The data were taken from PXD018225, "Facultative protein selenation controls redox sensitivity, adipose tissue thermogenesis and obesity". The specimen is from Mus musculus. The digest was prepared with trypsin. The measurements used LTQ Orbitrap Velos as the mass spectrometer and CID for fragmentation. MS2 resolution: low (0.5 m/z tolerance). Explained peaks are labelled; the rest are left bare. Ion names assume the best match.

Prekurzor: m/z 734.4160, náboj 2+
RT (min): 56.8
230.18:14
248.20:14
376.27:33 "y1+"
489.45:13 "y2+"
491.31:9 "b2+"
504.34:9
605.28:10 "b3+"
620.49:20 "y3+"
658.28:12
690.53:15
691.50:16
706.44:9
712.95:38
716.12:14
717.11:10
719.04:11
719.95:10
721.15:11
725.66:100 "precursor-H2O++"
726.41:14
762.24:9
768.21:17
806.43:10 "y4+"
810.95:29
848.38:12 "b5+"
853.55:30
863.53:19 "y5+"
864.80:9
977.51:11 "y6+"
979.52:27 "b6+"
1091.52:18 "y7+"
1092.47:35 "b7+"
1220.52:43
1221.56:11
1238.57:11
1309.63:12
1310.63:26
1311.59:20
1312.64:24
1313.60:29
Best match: [TMT6plex]-FNNGWMIK[TMT6plex] [almost certain]
Precursor mass error: +4.4 ppm
Intensity explained: 41%
Bonds covered: 7 of 7
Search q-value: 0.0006
Protein match: MIT domain-containing protein 1 (Mitd1, Q8VDV8)
Precursor neutral mass: 1466.817 Da